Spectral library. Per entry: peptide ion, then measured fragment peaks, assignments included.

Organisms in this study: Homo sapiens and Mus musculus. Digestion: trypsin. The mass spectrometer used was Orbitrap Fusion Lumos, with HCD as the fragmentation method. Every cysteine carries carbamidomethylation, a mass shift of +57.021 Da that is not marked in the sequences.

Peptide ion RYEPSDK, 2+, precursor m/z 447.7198
147.1128;343 y1
156.0768;16
157.0972;16 int(PS-CO)
157.1085;32
178.2729;14
178.2829;14
185.0919;13 int(PS)
209.0921;26 int(EP-H2O)
226.1187;83
227.1027;16 int(EP)
233.1286;13
244.1294;49 y2-H2O
245.1134;31 y2-NH3
262.1400;231 y2
275.1508;29
282.1086;31 int(PSD-H2O)
292.1771;22 a2
294.1509;22
300.1193;60 int(PSD)
308.1480;21 b5-H2O++
318.1300;16
320.1718;70 b2
331.1614;28 y3-H2O
343.0159;23
349.1720;69 y3
361.0262;49
390.1656;21 int(YEP)
401.2325;86
404.1932;22
410.2037;20
418.1955;27
421.2195;132 a3
428.2142;62 y4-H2O
429.7097;19
431.2039;24 b3-H2O
432.1880;52 b3-NH3
432.7139;17
438.7144;155 precursor-H2O++
439.2079;89 precursor-NH3++
456.7679;21
464.9197;13
465.2804;224
546.2671;42 b4
557.2565;23 y5-H2O
563.2929;18
588.2776;21
598.2620;14
603.2885;30
605.3044;155 a5
615.2880;106 b5-H2O
616.2769;26 b5-NH3
633.2989;300 b5
650.3252;24
651.3124;15
659.3146;23
676.3412;135
718.3138;15
730.3153;66 b6-H2O
731.3004;123 b6-NH3
738.3306;31 y6
748.3254;1000 b6
765.3519;69
766.3366;170
835.3826;25
ID confidence: almost certain, 99%

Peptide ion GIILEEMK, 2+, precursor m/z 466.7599
143.1179;897 a2
147.1128;96 y1
154.9618;11
171.1129;153 b2
173.1285;62
178.2729;31
178.2830;34
199.1806;168 int(II-CO)
201.1234;34
215.1391;18 int(LE-CO)
227.1755;104 int(II)
234.1452;13
239.1755;34
241.0821;15 int(EE-H2O)
243.1341;71 int(LE)
259.0927;52 int(EE)
260.1429;27 y2-H2O
260.1972;17
278.1535;271 y2
284.1971;107 b3
295.1157;15
301.9976;20
356.2180;35 int(ILE)
372.1766;155 int(LEE)
381.7073;44 y6++
389.1855;128 y3-H2O
390.1329;29 int(EEM)
396.2303;19
407.1960;131 y3
457.2661;18
485.2606;87 int(ILEE)
503.2170;50 int(LEEM)
518.2279;121 y4-H2O
519.3159;19
536.2385;450 y4
540.3028;31
616.3006;21
618.3822;20
630.0089;224
630.3430;234
630.6755;12
631.3112;15 y5-H2O
649.3221;960 y5
731.4655;24
733.4276;15
744.3951;17 y6-H2O
758.3500;10
762.4055;1000 y6
764.0212;23
764.3555;10
796.3592;12
796.6927;23
802.0349;25
802.3688;29
820.9316;13
871.4571;14
ID confidence: almost certain, 99%